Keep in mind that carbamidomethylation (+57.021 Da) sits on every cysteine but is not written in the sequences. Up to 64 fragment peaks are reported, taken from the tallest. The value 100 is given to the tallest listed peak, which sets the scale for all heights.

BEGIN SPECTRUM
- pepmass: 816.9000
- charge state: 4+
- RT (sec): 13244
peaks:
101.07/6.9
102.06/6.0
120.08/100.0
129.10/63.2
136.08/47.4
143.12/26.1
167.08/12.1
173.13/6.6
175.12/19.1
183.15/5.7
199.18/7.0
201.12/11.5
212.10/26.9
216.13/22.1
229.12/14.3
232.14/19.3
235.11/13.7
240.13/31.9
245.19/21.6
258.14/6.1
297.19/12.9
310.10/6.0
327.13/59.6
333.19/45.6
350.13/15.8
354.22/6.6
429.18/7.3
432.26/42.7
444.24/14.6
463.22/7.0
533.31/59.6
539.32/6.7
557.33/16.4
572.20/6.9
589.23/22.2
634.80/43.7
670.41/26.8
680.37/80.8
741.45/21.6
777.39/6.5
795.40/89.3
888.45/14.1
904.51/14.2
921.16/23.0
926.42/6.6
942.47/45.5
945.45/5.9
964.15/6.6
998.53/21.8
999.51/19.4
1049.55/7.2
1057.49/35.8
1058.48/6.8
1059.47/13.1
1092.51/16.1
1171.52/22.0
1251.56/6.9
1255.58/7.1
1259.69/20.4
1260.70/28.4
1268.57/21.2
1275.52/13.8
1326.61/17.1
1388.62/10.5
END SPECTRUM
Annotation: 175.12 [y1] | 232.14 [y2] | 333.19 [y3] | 432.26 [y4] | 533.31 [y5] | 680.37 [y6] | 795.40 [y7] | 942.47 [y8] | 1057.49 [y9] | 1171.52 [y10] | 1268.57 [y11] | 634.80 [y11^2] | 216.13 [b2] | 444.24 [b4] | 557.33 [b5] | 670.41 [b6] | 741.45 [b7] | 904.51 [b8] | 998.53 [b18^2] | 777.39 [y7-18] | 463.22 [y8-17^2] | 1251.56 [y11-17] | 297.19 [b3-18] | 539.32 [b5-18] | 173.13 [SL-28 internal] | 201.12 [SL internal] | 212.10 [PN internal] | 229.12 [VE internal] | 235.11 [AY internal] | 240.13 [EK-18 internal] | 258.14 [EK internal] | 327.13 [DPN internal] | 589.23 [PNDFD internal] | 102.06 [immonium E] | 120.08 [immonium F] | 136.08 [immonium Y]
Best candidate: SKVELIAYFEKVGDTSLDPNDFDFTVTGR with an M+1 precursor
Reliability: 90%
Calculated monoisotopic mass: 3262.6034 Da | Explained intensity: 72% | Bond coverage: 17 of 28 | Source protein: Methyl-CpG-binding protein 2 (MECP2, P51608) | Residues: 134-162 | Protein's organism: Homo sapiens | Neutral mass: 3263.571 Da (M+1 peak)

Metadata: The biological material was derived from Homo sapiens. Recorded for this sample: material: peripheral blood mononuclear cells; treatment: inflammatory stimulation plus dexamethasone; extract: nuclear proteins; method: Q Exactive LC-MS/MS. For digestion, trypsin was used. Fragmentation method: HCD.